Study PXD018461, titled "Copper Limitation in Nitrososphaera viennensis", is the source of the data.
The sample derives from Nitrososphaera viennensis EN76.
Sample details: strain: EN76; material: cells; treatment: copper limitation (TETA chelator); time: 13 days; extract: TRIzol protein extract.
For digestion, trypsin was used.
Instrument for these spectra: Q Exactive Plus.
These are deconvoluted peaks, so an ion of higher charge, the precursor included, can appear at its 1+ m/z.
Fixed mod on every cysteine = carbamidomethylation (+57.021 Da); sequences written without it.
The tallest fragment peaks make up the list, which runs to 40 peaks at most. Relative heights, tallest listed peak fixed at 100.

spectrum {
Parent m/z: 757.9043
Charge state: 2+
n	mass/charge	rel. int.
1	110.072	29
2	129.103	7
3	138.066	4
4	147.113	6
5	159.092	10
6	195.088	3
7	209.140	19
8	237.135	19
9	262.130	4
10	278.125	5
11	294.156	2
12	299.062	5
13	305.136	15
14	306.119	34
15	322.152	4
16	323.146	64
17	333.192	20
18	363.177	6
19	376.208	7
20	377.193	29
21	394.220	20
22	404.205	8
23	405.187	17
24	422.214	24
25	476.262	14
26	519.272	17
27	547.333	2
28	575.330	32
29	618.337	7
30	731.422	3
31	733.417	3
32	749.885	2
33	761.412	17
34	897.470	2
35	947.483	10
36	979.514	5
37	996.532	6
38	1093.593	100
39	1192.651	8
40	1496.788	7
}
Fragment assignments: immonium H at 110.07, y_1-H2O at 129.10, y_1 at 147.11, immonium W at 159.09, int. GH at 195.09, int. HV-CO at 209.14, int. HV at 237.14, int. GHV at 294.16, b_3-H2O at 305.14, b_3-NH3 at 306.12, b_3 at 323.15, y_2 at 333.19, int. PGAH at 363.18, a_4 at 394.22, b_4-H2O at 404.21, b_4-NH3 at 405.19, b_4 at 422.21, int. PGAHL at 476.26, b_5 at 519.27, int. PGAHLV at 575.33, y_4 at 618.34, y_5 at 731.42, b_9 at 897.47, b_10-NH3 at 979.51, b_10 at 996.53, y_9 at 1093.59, y_10 at 1192.65
Rank 1: QGHVPGAHLVWWK
Certainty: 99%
PTMs: none; Theoretical neutral mass: 1513.7943 Da; Intensity explained: 83%; From protein: Sulfurtransferase (NVIE_000340, A0A060HM05); Location: 63-75; Species: Nitrososphaera viennensis; Neutral mass: 1513.794 Da